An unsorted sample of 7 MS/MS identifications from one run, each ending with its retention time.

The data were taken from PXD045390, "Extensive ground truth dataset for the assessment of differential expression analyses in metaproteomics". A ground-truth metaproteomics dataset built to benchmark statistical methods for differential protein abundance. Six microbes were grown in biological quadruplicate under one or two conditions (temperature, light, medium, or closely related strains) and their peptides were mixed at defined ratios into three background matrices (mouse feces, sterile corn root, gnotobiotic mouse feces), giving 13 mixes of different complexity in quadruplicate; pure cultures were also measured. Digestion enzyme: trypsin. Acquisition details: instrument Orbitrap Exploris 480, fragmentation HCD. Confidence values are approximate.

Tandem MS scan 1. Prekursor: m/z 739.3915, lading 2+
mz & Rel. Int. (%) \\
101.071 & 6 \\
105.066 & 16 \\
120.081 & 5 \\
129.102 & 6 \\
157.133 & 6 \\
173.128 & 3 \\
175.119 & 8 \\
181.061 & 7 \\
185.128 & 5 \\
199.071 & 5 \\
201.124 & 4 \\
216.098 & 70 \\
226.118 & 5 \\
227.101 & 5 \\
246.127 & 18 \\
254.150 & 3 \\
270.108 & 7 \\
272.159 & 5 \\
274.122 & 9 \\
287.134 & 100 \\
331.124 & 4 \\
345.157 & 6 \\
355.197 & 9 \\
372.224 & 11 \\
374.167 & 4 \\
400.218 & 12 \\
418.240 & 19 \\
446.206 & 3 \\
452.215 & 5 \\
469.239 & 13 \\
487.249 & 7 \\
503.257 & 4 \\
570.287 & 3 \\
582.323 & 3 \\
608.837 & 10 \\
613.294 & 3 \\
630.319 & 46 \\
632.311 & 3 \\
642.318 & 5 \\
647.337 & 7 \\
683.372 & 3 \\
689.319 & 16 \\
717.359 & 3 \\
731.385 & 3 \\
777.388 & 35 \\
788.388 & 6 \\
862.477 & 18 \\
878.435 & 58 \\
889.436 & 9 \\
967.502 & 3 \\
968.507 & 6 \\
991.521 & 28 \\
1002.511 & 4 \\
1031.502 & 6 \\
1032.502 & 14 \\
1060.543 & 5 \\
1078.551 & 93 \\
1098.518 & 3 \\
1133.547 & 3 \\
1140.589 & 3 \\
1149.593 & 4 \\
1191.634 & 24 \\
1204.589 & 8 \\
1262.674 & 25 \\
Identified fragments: 175.119 -> y1 | 418.240 -> y4 | 630.319 -> y6 | 777.388 -> y7 | 878.435 -> y8 | 991.521 -> y9 | 1078.551 -> y10 | 1191.634 -> y11 | 1262.674 -> y12 | 216.098 -> b2 | 287.134 -> b3 | 400.218 -> b4 | 487.249 -> b5 | 1204.589 -> b12 | 613.294 -> y6-NH3 | 199.071 -> b2-NH3 | 270.108 -> b3-NH3 | 469.239 -> b5-H2O | 582.323 -> b6-H2O | 683.372 -> b7-H2O | 372.224 -> a4 | 157.133 -> internal-AI-CO | 173.128 -> internal-IS-CO | 185.128 -> internal-AI | 201.124 -> internal-IS | 254.150 -> internal-AIS-H2O | 272.159 -> internal-AIS | 101.071 -> imm. Q | 120.081 -> imm. F
Candidates, best first:
1. SQAISLTFPDGSVR [very likely]
Likely co-fragmented peptide: SDQLSNAQPQFLTVGEGEAAR, charge 3, m/z 740.03; its peaks: 331.124 -> b3 | 503.257 -> y5 | 689.319 -> y7 | 788.388 -> y8 | 889.436 -> y9 | 1149.593 -> y11
tR = 92.3 min

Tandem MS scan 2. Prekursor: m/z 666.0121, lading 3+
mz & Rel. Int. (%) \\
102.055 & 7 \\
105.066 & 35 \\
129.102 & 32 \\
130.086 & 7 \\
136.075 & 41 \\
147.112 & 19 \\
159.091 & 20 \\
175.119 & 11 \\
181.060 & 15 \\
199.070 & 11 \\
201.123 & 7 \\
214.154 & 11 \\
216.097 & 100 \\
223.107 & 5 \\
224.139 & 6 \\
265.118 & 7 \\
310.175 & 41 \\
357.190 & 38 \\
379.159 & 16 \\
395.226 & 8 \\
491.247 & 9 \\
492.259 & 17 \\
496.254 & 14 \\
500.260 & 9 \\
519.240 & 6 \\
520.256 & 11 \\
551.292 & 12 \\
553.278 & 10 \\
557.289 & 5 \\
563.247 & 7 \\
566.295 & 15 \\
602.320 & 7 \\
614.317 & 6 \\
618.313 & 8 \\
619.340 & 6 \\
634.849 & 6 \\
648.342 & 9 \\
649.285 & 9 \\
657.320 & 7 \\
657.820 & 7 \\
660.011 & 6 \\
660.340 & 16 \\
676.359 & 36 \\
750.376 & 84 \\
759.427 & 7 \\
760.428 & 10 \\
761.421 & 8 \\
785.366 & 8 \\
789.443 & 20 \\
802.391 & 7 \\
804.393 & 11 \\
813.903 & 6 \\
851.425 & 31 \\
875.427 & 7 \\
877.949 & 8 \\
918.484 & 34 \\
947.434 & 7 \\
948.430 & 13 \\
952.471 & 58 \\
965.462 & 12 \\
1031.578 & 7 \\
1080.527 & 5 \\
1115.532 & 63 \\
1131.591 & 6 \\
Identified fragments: 147.112 -> y1 | 491.247 -> y5 | 619.340 -> y6 | 310.175 -> y6++ | 676.359 -> y7 | 789.443 -> y8 | 395.226 -> y8++ | 918.484 -> y9 | 1031.578 -> y10 | 813.903 -> y15++ | 877.949 -> y16++ | 802.391 -> b7 | 965.462 -> b8 | 129.102 -> y1-H2O | 130.086 -> y1-NH3 | 201.123 -> y2-NH3 | 602.320 -> y6-NH3 | 224.139 -> b2-H2O | 785.366 -> b7-NH3 | 947.434 -> b8-H2O | 948.430 -> b8-NH3 | 214.154 -> a2 | 660.011 -> prec-H2O+++ | 660.340 -> prec-NH3+++ | 102.055 -> imm. E | 136.075 -> imm. Y
Candidates, best first:
1. QLKTDTDYIEIGKSEGAK [near certain]
Likely co-fragmented peptide: SQYTTPSEYVR, charge 2, m/z 665.82; its peaks: 175.119 -> y1 | 216.097 -> b2 | 379.159 -> b3 | 566.295 -> y4 | 750.376 -> y6 | 851.425 -> y7 | 952.471 -> y8 | 1115.532 -> y9
tR = 56.9 min

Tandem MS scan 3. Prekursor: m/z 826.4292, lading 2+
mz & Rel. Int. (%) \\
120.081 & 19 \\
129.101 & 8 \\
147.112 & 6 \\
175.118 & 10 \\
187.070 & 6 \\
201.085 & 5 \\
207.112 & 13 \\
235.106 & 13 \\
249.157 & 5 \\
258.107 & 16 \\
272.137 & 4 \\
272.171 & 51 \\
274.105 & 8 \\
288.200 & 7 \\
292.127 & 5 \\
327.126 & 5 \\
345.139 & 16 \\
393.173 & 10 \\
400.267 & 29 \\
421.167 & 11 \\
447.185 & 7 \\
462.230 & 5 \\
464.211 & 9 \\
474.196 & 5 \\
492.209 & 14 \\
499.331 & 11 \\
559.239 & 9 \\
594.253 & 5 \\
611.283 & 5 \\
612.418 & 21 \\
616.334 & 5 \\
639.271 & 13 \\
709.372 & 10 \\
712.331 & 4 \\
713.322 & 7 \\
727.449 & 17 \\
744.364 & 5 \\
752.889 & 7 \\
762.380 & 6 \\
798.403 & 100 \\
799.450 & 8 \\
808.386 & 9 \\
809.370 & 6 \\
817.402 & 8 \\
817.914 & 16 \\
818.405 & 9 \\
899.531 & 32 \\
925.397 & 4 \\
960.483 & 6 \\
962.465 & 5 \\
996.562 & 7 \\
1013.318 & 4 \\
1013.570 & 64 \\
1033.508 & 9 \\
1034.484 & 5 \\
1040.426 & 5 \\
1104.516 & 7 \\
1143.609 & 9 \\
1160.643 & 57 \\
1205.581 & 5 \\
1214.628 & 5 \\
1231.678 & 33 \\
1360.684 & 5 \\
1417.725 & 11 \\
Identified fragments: 175.118 -> y1 | 272.171 -> y2 | 400.267 -> y3 | 499.331 -> y4 | 612.418 -> y5 | 727.449 -> y6 | 899.531 -> y8 | 1013.570 -> y9 | 1160.643 -> y10 | 1231.678 -> y11 | 616.334 -> y11++ | 1417.725 -> y13 | 709.372 -> y13++ | 752.889 -> y14++ | 235.106 -> b2 | 292.127 -> b3 | 421.167 -> b4 | 492.209 -> b5 | 639.271 -> b6 | 925.397 -> b9 | 1040.426 -> b10 | 996.562 -> y9-NH3 | 1143.609 -> y10-NH3 | 744.364 -> y14-NH3++ | 474.196 -> b5-H2O | 207.112 -> a2 | 393.173 -> a4 | 464.211 -> a5 | 611.283 -> a6 | 817.914 -> prec-NH3++ | 187.070 -> internal-GE | 201.085 -> internal-EA | 258.107 -> internal-GEA | 345.139 -> internal-SGEA | 120.081 -> imm. F
Candidates, best first:
1. FSGEAFNTADIVKPR [near certain]
tR = 75.3 min

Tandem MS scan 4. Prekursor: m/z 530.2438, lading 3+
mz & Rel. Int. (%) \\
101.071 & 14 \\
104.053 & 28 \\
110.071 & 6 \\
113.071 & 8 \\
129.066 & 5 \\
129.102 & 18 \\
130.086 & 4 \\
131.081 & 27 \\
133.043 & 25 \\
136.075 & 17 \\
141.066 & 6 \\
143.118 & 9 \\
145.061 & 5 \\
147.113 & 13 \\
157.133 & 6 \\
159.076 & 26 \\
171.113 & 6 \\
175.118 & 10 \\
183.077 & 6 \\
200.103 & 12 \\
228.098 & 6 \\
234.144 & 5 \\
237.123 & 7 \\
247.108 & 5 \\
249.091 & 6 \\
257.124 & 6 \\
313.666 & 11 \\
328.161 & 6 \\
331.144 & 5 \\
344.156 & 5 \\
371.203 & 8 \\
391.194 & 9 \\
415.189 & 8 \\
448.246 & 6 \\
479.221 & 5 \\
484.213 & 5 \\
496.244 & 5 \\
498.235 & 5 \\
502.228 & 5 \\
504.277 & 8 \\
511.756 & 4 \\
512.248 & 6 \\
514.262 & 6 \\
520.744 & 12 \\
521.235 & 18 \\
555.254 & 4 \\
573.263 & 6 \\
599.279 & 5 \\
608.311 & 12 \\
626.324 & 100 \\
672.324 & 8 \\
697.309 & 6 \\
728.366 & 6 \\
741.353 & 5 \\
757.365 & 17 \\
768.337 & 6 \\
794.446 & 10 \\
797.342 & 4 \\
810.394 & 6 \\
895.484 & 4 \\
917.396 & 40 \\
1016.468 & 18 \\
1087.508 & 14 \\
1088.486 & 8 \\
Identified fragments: 147.113 -> y1 | 234.144 -> y2 | 371.203 -> y3 | 626.324 -> y6 | 313.666 -> y6++ | 757.365 -> y7 | 917.396 -> y8 | 1016.468 -> y9 | 1087.508 -> y10 | 159.076 -> b2 | 502.228 -> b6 | 573.263 -> b7 | 672.324 -> b8 | 129.102 -> y1-H2O | 130.086 -> y1-NH3 | 512.248 -> y5-NH3 | 608.311 -> y6-H2O | 599.279 -> y11-H2O++ | 141.066 -> b2-H2O | 228.098 -> b3-H2O | 484.213 -> b6-H2O | 555.254 -> b7-H2O | 131.081 -> a2 | 129.066 -> internal-GA | 143.118 -> internal-AV-CO | 145.061 -> internal-SG | 171.113 -> internal-AV | 200.103 -> internal-AQ | 257.124 -> internal-GAQ | 328.161 -> internal-GAQA | 331.144 -> internal-AVC(cam) | 344.156 -> internal-SGAQ | 101.071 -> imm. Q | 104.053 -> imm. M | 110.071 -> imm. H | 133.043 -> imm. C(cam)
Candidates, best first:
1. ASSGAQAVC(cam)MPGTHSK [near certain]
tR = 40.9 min

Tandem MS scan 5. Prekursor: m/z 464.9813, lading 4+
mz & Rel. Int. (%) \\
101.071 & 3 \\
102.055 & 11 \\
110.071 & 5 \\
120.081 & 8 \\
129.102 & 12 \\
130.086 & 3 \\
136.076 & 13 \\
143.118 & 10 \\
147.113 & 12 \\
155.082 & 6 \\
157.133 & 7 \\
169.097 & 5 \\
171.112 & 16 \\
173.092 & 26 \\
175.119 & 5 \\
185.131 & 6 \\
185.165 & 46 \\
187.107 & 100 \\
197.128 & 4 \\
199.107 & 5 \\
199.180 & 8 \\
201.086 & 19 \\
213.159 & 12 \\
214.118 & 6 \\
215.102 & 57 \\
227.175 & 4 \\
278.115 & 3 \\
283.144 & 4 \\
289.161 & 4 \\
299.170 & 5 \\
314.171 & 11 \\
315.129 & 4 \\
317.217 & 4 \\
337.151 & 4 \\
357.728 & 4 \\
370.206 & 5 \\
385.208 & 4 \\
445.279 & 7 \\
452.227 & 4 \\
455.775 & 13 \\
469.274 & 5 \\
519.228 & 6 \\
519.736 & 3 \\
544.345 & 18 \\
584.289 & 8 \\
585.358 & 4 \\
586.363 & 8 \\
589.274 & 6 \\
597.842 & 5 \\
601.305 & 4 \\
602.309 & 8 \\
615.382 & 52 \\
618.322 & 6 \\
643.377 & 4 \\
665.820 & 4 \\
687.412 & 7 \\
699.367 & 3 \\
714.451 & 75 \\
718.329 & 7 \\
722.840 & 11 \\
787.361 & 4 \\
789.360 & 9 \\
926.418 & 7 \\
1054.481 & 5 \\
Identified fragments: 175.119 -> y1 | 289.161 -> y2 | 452.227 -> y3 | 589.274 -> y4 | 718.329 -> y5 | 789.360 -> y6 | 926.418 -> y7 | 1054.481 -> y8 | 584.289 -> y9++ | 665.820 -> y10++ | 722.840 -> y11++ | 787.361 -> y12++ | 213.159 -> b2 | 519.228 -> y8-NH3++ | 185.165 -> a2 | 315.129 -> internal-AEN | 101.071 -> imm. Q | 102.055 -> imm. E | 110.071 -> imm. H | 136.076 -> imm. Y
Candidates, best first:
1. VIAENYLQHAEHYNR [near certain]
Likely co-fragmented peptide: DVVAVQAVK, charge 2, m/z 464.78; its peaks: 147.113 -> y1 | 215.102 -> b2 | 314.171 -> b3 | 317.217 -> y3 | 385.208 -> b4 | 445.279 -> y4 | 544.345 -> y5 | 615.382 -> y6 | 714.451 -> y7
tR = 58.7 min

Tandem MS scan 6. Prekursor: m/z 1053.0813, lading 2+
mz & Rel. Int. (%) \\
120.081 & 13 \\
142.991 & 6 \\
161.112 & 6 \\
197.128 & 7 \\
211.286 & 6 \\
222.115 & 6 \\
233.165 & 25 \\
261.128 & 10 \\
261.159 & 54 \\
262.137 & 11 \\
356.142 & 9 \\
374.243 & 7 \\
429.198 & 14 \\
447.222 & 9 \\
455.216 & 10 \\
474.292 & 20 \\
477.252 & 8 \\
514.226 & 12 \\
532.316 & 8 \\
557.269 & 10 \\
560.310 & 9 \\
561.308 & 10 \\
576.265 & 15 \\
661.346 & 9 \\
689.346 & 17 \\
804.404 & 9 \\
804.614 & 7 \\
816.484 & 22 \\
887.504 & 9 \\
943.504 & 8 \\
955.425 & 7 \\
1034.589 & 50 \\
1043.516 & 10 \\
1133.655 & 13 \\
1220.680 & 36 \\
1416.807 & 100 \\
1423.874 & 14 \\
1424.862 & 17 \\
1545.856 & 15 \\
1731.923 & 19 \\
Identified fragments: 262.137 -> y2 | 474.292 -> y4 | 816.484 -> y8 | 887.504 -> y9 | 1034.589 -> y10 | 1133.655 -> y11 | 1220.680 -> y12 | 1416.807 -> y14 | 1545.856 -> y15 | 1731.923 -> y17 | 261.159 -> b2 | 374.243 -> b3 | 560.310 -> b5 | 689.346 -> b6 | 233.165 -> a2 | 532.316 -> a5 | 197.128 -> internal-PV | 429.198 -> internal-LGEE | 455.216 -> internal-EEPV | 120.081 -> imm. F
Candidates, best first:
1. FLLGEEPVSVFATAAVLVDK [near certain]
tR = 127.9 min

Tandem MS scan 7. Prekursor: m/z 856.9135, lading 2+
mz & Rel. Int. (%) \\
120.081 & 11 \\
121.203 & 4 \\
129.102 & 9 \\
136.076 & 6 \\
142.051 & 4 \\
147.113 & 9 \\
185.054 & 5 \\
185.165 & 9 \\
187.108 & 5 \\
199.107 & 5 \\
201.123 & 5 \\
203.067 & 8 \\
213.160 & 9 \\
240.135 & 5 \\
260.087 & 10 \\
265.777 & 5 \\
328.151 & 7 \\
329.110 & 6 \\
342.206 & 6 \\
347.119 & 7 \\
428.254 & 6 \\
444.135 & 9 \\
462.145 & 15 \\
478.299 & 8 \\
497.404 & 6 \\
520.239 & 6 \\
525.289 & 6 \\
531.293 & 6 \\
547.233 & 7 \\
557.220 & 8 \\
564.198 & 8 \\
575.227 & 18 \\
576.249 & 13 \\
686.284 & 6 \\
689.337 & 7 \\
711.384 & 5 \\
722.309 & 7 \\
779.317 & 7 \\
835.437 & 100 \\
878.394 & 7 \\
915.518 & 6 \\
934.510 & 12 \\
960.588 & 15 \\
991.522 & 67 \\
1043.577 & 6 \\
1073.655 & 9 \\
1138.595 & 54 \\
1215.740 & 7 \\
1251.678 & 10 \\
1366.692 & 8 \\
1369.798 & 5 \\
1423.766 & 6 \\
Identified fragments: 147.113 -> y1 | 478.299 -> y4 | 835.437 -> y7 | 934.510 -> y8 | 991.522 -> y9 | 1138.595 -> y10 | 1251.678 -> y11 | 1366.692 -> y12 | 203.067 -> b2 | 347.119 -> b4 | 462.145 -> b5 | 575.227 -> b6 | 722.309 -> b7 | 779.317 -> b8 | 878.394 -> b9 | 129.102 -> y1-H2O | 185.054 -> b2-H2O | 329.110 -> b4-H2O | 444.135 -> b5-H2O | 557.220 -> b6-H2O | 547.233 -> a6 | 260.087 -> internal-SGD | 576.249 -> internal-PMEAF | 120.081 -> imm. F
Candidates, best first:
1. DSSGDLFGVPMEAFLK [near certain]
tR = 128.3 min